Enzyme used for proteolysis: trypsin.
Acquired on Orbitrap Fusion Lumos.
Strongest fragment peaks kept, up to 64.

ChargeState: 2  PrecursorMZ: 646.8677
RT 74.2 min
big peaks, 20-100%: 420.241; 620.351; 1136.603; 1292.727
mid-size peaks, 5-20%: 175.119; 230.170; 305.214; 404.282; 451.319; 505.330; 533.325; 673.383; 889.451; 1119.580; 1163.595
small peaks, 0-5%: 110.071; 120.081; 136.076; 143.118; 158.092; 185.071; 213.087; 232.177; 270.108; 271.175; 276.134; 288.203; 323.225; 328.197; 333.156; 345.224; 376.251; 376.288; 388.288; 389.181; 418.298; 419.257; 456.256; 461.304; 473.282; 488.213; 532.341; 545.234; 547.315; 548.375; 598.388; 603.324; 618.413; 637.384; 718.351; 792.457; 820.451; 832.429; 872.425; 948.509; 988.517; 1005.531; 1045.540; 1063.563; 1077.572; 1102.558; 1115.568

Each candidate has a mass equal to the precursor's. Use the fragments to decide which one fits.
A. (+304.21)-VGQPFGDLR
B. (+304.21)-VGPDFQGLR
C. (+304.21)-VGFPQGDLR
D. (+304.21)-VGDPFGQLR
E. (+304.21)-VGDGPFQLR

B fits best. Count the b and y ions that match: 7 for A, 13 for B, 7 for C, 11 for D and 7 for E.

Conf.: 99%
Peaks accounted for: {"120.08": "imm F", "158.09": "y1-NH3", "175.12": "y1", "270.11": "internal GPD", "271.18": "y2-NH3", "288.20": "y2", "305.21": "cleaved tag", "328.20": "y3-NH3", "333.16": "internal FQG", "345.22": "y3", "376.29": "a1", "404.28": "b1", "456.26": "y4-NH3", "461.30": "b2", "473.28": "y4", "488.21": "internal PDFQ", "545.23": "internal PDFQG", "603.32": "y5-NH3", "620.35": "y5", "673.38": "b4", "718.35": "y6-NH3", "792.46": "a5", "820.45": "b5", "832.43": "y7", "872.43": "y8-NH3", "889.45": "y8", "948.51": "b6", "1005.53": "b7", "1292.73": "prec"}